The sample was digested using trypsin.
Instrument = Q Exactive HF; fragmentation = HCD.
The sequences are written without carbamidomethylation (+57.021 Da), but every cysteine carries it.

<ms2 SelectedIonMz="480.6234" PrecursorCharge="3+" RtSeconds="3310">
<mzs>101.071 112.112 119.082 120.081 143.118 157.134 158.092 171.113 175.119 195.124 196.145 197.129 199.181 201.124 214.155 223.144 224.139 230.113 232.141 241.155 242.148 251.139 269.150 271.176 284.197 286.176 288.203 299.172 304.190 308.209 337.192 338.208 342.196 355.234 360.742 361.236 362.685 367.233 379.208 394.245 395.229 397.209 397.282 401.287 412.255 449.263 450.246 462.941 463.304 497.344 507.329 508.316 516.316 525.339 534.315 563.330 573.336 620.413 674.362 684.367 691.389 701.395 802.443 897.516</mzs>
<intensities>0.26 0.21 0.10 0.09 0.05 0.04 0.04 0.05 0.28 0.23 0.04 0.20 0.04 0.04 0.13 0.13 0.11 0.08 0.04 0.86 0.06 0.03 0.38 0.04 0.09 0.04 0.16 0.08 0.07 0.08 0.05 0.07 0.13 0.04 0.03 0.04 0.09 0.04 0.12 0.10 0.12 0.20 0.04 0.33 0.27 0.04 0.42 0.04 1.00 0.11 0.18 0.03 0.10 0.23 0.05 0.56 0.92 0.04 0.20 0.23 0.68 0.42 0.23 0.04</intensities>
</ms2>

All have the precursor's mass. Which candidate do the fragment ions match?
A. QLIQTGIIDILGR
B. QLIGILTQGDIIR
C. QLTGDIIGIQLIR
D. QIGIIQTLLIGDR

B
b and y ions with a match: 5 for A, 11 for B, 4 for C and 7 for D.

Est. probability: 99%
Assigned peaks: a1+ at 101.071; int IG-CO at 143.118; y1-NH3+ at 158.092; int IG at 171.113; y1+ at 175.119; a2+ at 214.155; b2-H2O+ at 224.139; int TQ at 230.113; b2+ at 242.148; y2-NH3+ at 271.176; int LIG at 284.197; y2+ at 288.203; b3-NH3+ at 338.208; y6-H2O++ at 342.196; b3+ at 355.234; b4-H2O+ at 394.245; b4-NH3+ at 395.229; int LIGI at 397.282; y3+ at 401.287; b4+ at 412.255; y8-H2O++ at 449.263; a5+ at 497.344; b5-H2O+ at 507.329; b5-NH3+ at 508.316; y4+ at 516.316; b5+ at 525.339; y10-H2O++ at 534.315; y5+ at 573.336; b6-H2O+ at 620.413; y6-NH3+ at 684.367; y6+ at 701.395; y7+ at 802.443; y8-H2O+ at 897.516